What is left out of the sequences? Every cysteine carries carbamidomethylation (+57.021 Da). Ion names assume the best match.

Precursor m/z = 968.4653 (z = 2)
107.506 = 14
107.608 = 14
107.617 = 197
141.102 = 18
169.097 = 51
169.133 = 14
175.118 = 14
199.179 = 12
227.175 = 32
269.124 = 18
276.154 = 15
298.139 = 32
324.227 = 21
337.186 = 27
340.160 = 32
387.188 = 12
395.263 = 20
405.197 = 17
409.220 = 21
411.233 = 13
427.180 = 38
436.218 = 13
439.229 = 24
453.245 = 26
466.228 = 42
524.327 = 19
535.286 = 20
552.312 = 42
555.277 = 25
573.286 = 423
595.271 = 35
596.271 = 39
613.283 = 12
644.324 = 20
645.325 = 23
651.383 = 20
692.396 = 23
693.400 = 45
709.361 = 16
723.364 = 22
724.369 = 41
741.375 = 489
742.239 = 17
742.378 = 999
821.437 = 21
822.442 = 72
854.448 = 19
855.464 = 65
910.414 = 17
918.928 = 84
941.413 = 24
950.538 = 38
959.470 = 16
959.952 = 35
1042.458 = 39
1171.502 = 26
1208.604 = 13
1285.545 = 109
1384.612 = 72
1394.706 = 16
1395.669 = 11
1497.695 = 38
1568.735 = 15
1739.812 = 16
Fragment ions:
  175.12 y1 +R
  409.22 y3 +AY
  941.41 y8
  1042.46 y9 +T
  1171.50 y10 +E
  1285.55 y11 +N
  1384.61 y12 +V
  1497.70 y13 +L
  1568.74 y14 +A
  1739.81 y16 +GN
  918.93 y17(2+) +P
  439.23 b5
  552.31 b6 +L
  651.38 b7 +V
  910.41 y17-NH3(2+)
  535.29 b6-NH3
  169.13 a2
  411.23 a5
  959.95 p-NH3(2+)
Putative IDs:
1. VPGNALVNETSAQMDAYR: 99%
Mods: none; Formula: C81H130N24O29S; Theoretical neutral mass: 1934.9156 Da; Backbone bonds with an ion: 11 of 17; Residues the ladder does not order: G3-N4, S11-D15, A16-Y17

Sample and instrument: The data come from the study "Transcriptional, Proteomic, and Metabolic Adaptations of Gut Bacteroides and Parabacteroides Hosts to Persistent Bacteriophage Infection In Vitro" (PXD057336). Proteins were proteolysed with trypsin. Fragmentation: HCD; instrument: Orbitrap Exploris 480.